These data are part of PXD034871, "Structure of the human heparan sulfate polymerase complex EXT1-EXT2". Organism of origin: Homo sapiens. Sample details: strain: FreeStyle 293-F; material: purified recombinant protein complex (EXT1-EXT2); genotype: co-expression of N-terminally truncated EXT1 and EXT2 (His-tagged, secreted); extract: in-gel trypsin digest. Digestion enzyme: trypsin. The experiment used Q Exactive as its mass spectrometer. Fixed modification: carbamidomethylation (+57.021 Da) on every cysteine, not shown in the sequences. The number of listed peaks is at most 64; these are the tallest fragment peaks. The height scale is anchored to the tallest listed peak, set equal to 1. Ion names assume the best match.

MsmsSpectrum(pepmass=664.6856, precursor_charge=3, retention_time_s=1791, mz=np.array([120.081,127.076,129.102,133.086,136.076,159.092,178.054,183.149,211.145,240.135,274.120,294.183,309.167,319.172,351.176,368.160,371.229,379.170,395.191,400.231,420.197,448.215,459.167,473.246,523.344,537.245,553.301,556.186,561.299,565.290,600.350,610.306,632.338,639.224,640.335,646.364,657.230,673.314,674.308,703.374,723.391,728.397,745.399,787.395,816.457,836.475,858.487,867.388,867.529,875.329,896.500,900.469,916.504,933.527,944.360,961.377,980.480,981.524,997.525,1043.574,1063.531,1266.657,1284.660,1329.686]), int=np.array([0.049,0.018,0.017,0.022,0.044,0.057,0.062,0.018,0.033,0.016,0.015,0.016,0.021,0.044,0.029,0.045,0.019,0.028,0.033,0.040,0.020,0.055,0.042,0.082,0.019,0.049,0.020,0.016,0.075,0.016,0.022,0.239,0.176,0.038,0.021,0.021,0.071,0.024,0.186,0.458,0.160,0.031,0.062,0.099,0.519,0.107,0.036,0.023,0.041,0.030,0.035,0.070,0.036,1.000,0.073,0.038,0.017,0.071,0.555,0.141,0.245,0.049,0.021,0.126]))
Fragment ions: Imm-Y 136.076; b2-H2O 240.135; y3 319.172; b3 371.229; y4 448.215; b5-H2O 553.301; y5 561.299; y6 632.338; b6-H2O 640.335; y7 703.374; y8 816.457; b17-H2O^2 900.469
Candidate sequences:
* EKIAESYQNILAAIEGSR - 0.90
Molecular formula: C86H142N24O30; Monoisotopic mass: 1991.0324 Da; Precursor mass error: +1.3 ppm; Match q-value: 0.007; Measured neutral mass: 1991.035 Da; Specificity: one end was not made by the enzyme